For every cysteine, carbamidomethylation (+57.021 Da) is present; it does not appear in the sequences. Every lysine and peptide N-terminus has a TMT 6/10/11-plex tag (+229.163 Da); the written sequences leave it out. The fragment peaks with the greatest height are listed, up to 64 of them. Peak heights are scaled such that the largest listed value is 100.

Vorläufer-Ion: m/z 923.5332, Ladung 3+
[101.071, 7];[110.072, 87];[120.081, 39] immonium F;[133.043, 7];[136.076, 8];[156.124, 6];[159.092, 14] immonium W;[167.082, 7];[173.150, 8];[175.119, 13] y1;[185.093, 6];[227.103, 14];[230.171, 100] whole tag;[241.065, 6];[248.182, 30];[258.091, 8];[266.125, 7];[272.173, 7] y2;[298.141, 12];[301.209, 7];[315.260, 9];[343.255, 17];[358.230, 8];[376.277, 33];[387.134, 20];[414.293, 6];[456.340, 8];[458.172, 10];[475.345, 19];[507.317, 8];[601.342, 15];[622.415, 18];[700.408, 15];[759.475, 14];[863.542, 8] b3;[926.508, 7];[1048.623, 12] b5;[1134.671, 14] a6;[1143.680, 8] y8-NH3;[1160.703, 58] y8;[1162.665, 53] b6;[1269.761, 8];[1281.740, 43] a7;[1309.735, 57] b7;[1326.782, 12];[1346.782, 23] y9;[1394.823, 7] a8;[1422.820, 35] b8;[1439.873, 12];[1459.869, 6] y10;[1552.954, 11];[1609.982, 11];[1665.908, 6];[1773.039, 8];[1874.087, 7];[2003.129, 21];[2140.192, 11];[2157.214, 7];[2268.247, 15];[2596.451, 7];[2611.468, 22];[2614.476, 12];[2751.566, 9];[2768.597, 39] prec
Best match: FKEANNFLWPFKLSSPR, 0.99
PTMs: only the fixed ones; Elemental formula: C124[13C]12H205N28[15N]3O30; Theoretical neutral mass: 2767.5782 Da; Explained intensity: 47%; Bonds covered: 8 of 16; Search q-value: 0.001; Protein: Large ribosomal subunit protein uL30 (RPL7, P18124); Protein positions: 201-217; Protein's organism: Homo sapiens

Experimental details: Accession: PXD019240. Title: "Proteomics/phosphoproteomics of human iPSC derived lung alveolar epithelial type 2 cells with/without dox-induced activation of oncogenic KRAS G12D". The sample was prepared from Homo sapiens. Recorded for this sample: strain: iPSC line with NKX2-1 GFP and SFTPC tdTomato reporters; material: iPSC-derived alveolar epithelial type 2 cells; genotype: doxycycline-inducible KRAS G12D in AAVS1; extract: whole proteome; tmt mix: doxycycline vs vehicle. The sample was digested using trypsin. Analysis was carried out on Q Exactive HF-X. The peak lists were processed by MaxQuant, which moves fragments of known charge to their 1+ m/z.